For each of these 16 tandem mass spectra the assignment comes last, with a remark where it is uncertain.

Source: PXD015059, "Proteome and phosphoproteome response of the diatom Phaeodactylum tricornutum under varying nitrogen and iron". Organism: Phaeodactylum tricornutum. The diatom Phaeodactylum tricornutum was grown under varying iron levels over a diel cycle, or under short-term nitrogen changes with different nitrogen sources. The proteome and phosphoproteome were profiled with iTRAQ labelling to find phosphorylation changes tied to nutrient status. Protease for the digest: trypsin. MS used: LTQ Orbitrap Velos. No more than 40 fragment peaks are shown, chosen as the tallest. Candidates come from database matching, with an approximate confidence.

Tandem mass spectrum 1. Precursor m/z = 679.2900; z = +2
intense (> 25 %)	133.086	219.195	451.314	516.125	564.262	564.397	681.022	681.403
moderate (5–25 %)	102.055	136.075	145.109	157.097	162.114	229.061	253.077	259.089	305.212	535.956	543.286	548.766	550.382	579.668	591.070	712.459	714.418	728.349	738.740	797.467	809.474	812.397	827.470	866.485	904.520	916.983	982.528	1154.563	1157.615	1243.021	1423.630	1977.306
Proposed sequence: not identified
Observed mass: 1356.565 Da

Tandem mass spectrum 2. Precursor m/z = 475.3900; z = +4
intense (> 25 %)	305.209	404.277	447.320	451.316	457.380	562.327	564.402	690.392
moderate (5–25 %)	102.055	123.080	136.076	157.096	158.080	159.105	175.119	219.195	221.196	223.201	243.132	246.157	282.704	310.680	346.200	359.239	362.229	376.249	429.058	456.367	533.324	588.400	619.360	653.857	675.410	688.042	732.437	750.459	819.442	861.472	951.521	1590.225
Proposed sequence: unassigned
Observed mass: 1897.531 Da

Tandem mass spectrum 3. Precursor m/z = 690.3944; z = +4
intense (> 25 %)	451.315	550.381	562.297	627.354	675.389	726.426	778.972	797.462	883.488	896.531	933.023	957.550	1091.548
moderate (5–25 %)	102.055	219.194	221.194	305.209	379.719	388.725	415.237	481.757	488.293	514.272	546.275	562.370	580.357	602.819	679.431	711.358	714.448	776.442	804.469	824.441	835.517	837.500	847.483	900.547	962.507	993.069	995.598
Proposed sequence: [iTRAQ8plex]-NYEIVDTIEAGISLVGTEVK[iTRAQ8plex], 0.90
PTMs: an iTRAQ 8-plex tag on the N-terminus and an iTRAQ 8-plex tag on K20
From protein: SsrA-binding protein (PTTT1_LOCUS35869, A0A8J9SRP0)
Residues: 20-39
Observed mass: 2757.548 Da
Order not fixed by the main ion series: N1-E3, V5-V15, G16-T17
Explained peaks: 451.32 [y1]; 550.38 [y2]; 305.21 [cleaved tag]; 837.50 [y5]; 824.44 [b4]; 102.06 [imm E]; 711.36 [b3]; 679.43 [y3]

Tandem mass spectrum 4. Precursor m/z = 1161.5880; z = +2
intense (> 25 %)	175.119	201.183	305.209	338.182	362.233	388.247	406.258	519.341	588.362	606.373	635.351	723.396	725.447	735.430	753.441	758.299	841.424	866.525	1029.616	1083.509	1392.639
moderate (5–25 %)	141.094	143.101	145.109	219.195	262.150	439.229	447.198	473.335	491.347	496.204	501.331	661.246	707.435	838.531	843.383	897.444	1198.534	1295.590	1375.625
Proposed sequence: [iTRAQ8plex]-TISFIPPDGEFDLM[Oxidation]TYR, 0.98
PTMs: an iTRAQ 8-plex tag on the N-terminus and oxidation on M14
From protein: MHD domain-containing protein (PTTT1_LOCUS54290, A0A8J9SJC4)
Residues: 195-211
Observed mass: 2321.161 Da
Order not fixed by the main ion series: P6-M14
Explained peaks: 1392.64 [y12-CH4SO]; 635.35 [y5-CH4SO]; 606.37 [b3]; 1083.51 [y9-CH4SO]; 406.26 [b1]; 753.44 [b4]; 588.36 [b3-H2O]; 735.43 [b4-H2O]; 725.45 [a4]; 519.34 [b2]; 338.18 [y2]; 866.53 [b5]; 175.12 [y1]; 305.21 [cleaved tag]; 491.35 [a2]; 501.33 [b2-H2O]; 897.44 [y7-CH4SO]; 439.23 [y3]; 1295.59 [y11-CH4SO]; 661.25 [int. PDGEFD]; 1198.53 [y10-CH4SO]; 838.53 [a5]; 496.20 [int. PPDGE]

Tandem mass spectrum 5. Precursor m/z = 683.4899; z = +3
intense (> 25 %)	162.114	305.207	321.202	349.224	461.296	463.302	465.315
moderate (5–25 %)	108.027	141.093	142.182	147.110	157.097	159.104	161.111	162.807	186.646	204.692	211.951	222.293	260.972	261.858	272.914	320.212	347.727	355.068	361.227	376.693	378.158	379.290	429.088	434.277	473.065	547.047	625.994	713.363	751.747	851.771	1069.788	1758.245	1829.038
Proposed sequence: unassigned
Observed mass: 2047.448 Da

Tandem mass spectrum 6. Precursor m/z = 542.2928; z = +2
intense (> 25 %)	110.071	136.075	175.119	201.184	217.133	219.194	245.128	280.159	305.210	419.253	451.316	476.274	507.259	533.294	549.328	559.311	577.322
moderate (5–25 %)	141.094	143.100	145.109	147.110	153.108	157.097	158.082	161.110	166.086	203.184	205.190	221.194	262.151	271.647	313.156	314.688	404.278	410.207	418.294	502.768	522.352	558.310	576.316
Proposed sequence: [iTRAQ8plex]-NGTPPFF, 0.80; something else, 0.20
Observed mass: 1082.571 Da
Explained peaks: 559.31 [b3-H2O]; 577.32 [b3]; 476.27 [b2]; 419.25 [b1]; 507.26 [y4]; 533.29 [precursor-H2O²⁺]; 305.21 [cleaved tag]; 549.33 [a3]; 166.09 [y1]; 313.16 [y2]; 410.21 [y3]

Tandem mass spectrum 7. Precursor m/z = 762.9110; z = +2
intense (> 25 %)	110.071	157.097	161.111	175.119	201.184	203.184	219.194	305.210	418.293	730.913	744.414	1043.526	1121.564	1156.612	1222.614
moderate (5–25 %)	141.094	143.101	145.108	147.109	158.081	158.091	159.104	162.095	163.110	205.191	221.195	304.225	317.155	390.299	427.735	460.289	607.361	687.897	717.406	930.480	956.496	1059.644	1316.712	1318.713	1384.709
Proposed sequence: [iTRAQ8plex]-LSM[Oxidation]EHFLATR, 0.85; something else, 0.15
PTMs: an iTRAQ 8-plex tag on the N-terminus and oxidation on M3
From protein: Uncharacterized protein (PHATRDRAFT_44298, B7FTM0)
Residues: 1106-1115
Observed mass: 1523.807 Da
Order not fixed by the main ion series: S2-E4, L7-T9
Explained peaks: 175.12 [y1]; 1043.53 [y9-CH4SO]; 418.29 [b1]; 110.07 [imm H]; 305.21 [cleaved tag]; 730.91 [precursor-CH4SO²⁺]; 744.41 [y6]; 607.36 [y5]; 460.29 [y4]; 717.41 [b4-CH4SO]; 956.50 [y8-CH4SO]; 390.30 [a1]; 158.09 [y1-NH3]

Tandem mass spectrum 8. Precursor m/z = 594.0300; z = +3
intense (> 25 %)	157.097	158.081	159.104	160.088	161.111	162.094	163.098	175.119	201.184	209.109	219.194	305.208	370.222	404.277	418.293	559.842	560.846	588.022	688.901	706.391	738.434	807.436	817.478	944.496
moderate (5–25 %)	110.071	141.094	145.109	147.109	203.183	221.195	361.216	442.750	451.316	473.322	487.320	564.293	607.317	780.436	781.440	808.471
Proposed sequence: [iTRAQ8plex]-VK[iTRAQ8plex]HTVFGVER, 0.90
PTMs: an iTRAQ 8-plex tag on the N-terminus and an iTRAQ 8-plex tag on K2
From protein: Serine aminopeptidase S33 domain-containing protein (PHATRDRAFT_43352, B7FRY8)
Residues: 2-11
Observed mass: 1779.068 Da
Order not fixed by the main ion series: F6-E9
Explained peaks: 175.12 [y1]; 688.90 [y9²⁺]; 588.02 [precursor-H2O³⁺]; 944.50 [y8]; 404.28 [b1]; 807.44 [y7]; 706.39 [y6]; 487.32 [b3²⁺]; 607.32 [y5]; 110.07 [imm H]

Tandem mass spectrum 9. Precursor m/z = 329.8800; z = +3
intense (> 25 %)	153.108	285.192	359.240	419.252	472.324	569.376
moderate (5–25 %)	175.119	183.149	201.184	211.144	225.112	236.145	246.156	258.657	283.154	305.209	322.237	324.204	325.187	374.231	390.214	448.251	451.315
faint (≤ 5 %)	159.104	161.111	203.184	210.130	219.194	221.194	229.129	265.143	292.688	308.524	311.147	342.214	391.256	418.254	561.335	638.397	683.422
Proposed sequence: no reliable match
Observed mass: 986.618 Da

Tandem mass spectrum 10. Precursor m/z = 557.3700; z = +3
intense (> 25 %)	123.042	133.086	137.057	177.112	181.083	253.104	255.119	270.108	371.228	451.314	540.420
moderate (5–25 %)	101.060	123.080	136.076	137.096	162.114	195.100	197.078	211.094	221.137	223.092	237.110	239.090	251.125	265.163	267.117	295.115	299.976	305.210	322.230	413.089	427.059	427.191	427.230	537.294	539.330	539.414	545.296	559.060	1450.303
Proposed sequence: no confident match
Observed mass: 1669.088 Da

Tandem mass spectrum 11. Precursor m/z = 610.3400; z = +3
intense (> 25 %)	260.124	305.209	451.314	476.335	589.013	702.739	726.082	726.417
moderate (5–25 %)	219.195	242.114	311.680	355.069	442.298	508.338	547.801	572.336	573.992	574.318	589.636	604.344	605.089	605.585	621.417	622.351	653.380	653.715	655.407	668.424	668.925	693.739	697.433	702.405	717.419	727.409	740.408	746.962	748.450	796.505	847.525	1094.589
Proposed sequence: not identified
Observed mass: 1827.998 Da

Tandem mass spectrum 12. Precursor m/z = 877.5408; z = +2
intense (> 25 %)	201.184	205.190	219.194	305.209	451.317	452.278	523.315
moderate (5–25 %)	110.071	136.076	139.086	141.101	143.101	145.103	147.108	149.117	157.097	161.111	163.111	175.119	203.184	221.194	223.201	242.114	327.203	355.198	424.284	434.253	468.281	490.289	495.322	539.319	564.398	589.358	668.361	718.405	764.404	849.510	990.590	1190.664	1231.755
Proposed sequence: [iTRAQ8plex]-FAAVGTPLELK[iTRAQ8plex], 0.50; something else, 0.50
Observed mass: 1753.067 Da
Explained peaks: 452.28 [b1]; 523.32 [b2]; 451.32 [y1]; 305.21 [cleaved tag]; 424.28 [a1]; 355.20 [int. VGTP]; 495.32 [a2]; 564.40 [y2]; 1231.76 [y9]; 1190.66 [b9]

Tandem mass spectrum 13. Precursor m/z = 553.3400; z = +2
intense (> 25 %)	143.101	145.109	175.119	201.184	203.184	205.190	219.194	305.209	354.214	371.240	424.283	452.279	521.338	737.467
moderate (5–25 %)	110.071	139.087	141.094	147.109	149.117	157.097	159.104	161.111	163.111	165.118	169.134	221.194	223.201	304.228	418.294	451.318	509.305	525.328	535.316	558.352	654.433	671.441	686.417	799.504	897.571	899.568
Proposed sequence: [iTRAQ8plex]-M[Oxidation]GLIPVR, 0.50; something else, 0.50
Observed mass: 1104.665 Da
Explained peaks: 521.34 [precursor-CH4SO²⁺]; 175.12 [y1]; 354.21 [y3-NH3]; 371.24 [y3]; 654.43 [y6]; 558.35 [b3-CH4SO]; 671.44 [b4-CH4SO]

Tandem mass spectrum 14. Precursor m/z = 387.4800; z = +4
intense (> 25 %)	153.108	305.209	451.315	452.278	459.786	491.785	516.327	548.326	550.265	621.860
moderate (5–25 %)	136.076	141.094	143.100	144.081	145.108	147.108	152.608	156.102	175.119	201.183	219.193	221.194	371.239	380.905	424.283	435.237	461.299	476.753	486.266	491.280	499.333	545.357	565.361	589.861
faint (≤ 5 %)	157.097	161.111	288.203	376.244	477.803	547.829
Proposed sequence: [iTRAQ8plex]-FLK[iTRAQ8plex]DM[Oxidation]IR, 0.65; something else, 0.35
Observed mass: 1545.891 Da
Explained peaks: 452.28 [b1]; 491.79 [y5²⁺]; 548.33 [y6²⁺]; 550.27 [y4]; 305.21 [cleaved tag]; 459.79 [y5-CH4SO²⁺]; 621.86 [b5-NH3²⁺]; 516.33 [y6-CH4SO²⁺]; 486.27 [y4-CH4SO]; 175.12 [y1]; 424.28 [a1]; 435.24 [y3]; 565.36 [b2]; 371.24 [y3-CH4SO]; 499.33 [b3²⁺]; 288.20 [y2]

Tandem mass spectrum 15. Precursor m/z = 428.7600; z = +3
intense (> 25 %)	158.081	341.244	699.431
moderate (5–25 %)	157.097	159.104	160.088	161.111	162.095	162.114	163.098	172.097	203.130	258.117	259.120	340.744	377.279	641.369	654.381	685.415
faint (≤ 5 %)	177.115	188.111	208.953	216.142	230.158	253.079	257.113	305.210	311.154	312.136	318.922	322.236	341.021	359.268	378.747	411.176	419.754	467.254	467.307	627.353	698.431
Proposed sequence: no reliable match
Observed mass: 1283.258 Da

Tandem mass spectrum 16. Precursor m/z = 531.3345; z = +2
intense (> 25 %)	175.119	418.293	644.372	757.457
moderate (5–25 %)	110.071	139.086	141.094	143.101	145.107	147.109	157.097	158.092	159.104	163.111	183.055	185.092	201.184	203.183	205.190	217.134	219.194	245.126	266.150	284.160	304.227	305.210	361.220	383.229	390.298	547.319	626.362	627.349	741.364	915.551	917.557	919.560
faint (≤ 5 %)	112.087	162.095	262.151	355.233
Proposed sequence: [iTRAQ8plex]-IPSVVSR, 0.75; something else, 0.25
Observed mass: 1060.654 Da
Explained peaks: 644.37 [y6]; 418.29 [b1]; 175.12 [y1]; 284.16 [int. PSV]; 305.21 [cleaved tag]; 547.32 [y5]; 245.13 [y2-NH3]; 390.30 [a1]; 266.15 [int. PSV-H2O]; 627.35 [y6-NH3]; 626.36 [y6-H2O]; 158.09 [y1-NH3]; 383.23 [int. PSVV]; 157.10 [int. PS-CO]; 185.09 [int. PS]; 361.22 [y3]; 112.09 [imm R-NH3]; 262.15 [y2]